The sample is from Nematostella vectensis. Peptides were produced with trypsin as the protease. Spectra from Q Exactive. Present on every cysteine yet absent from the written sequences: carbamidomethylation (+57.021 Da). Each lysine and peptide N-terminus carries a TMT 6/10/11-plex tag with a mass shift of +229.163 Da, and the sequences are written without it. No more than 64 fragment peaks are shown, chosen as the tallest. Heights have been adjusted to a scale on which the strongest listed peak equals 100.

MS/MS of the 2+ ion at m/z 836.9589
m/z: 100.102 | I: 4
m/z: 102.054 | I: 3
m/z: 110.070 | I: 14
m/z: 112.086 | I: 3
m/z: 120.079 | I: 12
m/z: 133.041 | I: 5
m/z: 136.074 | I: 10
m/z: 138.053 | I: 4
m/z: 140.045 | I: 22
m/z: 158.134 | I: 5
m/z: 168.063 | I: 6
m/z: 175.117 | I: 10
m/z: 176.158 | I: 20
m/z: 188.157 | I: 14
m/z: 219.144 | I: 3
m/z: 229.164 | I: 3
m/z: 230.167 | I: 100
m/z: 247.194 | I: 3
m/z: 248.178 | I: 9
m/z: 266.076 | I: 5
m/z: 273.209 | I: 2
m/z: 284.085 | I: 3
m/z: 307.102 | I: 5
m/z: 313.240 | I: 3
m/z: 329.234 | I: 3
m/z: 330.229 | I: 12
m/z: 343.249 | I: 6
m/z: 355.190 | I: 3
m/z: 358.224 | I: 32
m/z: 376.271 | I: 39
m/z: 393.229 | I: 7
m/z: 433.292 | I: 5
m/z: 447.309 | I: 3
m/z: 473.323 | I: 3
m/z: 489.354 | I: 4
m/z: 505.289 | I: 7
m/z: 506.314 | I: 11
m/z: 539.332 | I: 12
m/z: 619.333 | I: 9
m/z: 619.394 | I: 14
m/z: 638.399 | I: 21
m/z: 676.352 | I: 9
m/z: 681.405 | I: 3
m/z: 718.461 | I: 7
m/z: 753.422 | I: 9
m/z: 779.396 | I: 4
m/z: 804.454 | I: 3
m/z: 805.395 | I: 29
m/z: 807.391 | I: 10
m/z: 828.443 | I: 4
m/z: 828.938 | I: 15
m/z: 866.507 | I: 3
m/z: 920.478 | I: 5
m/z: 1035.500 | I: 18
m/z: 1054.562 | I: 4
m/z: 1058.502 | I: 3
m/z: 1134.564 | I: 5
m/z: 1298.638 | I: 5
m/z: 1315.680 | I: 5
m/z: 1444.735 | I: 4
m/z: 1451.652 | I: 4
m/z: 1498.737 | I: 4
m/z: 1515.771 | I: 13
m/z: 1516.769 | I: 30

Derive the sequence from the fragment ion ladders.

For the precursor at m/z 836.9589 in charge state 2+, the neutral mass is 1671.903 Da.

y series, read from the C-terminus, starting from water plus a proton (19.018):
y1 376.271: +357.253 = K(+229.16)
y2 539.332: +163.061 = Y
y3 638.399: +99.067 = V
y4 753.422: +115.023 = D
y5 866.507: +113.085 = L/I
y7 1054.562: +188.055 = possibly G + M (order not shown)
y9 1315.680: +261.118 = possibly F + N (order not shown)
From the last y ion up to MH+: 357.23 = Q with the terminal +229.16

The b ladder begins at 1.007 (a proton) and is read from the N-terminus:
b1 358.224: +357.217 = Q with the terminal +229.16
b2 505.289: +147.065 = F
b3 619.333: +114.044 = N
b4 676.352: +57.019 = G
b5 807.391: +131.039 = M
b6 920.478: +113.087 = L/I
b7 1035.500: +115.022 = D
b8 1134.564: +99.064 = V
Taking water and the last b ion from MH+ leaves 520.34 = possibly K(+229.16) + Y (order not shown)

The sequence assigned to this spectrum is QFNGMIDVYK, and its computed mass is 1671.906 Da. The masses do not tell L from I, so that choice is not read from the ladders.

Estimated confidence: near certain, 99%
Matched peaks: 120.079: immonium F; 136.074: immonium Y; 230.167: tag ion; 330.229: a1; 358.224: b1; 376.271: y1; 505.289: b2; 539.332: y2; 619.333: b3; 638.399: y3; 676.352: b4; 753.422: y4; 779.396: a5; 807.391: b5; 828.443: precursor-NH3²⁺; 866.507: y5; 920.478: b6; 1035.500: b7; 1054.562: y7; 1134.564: b8; 1298.638: y9-NH3; 1315.680: y9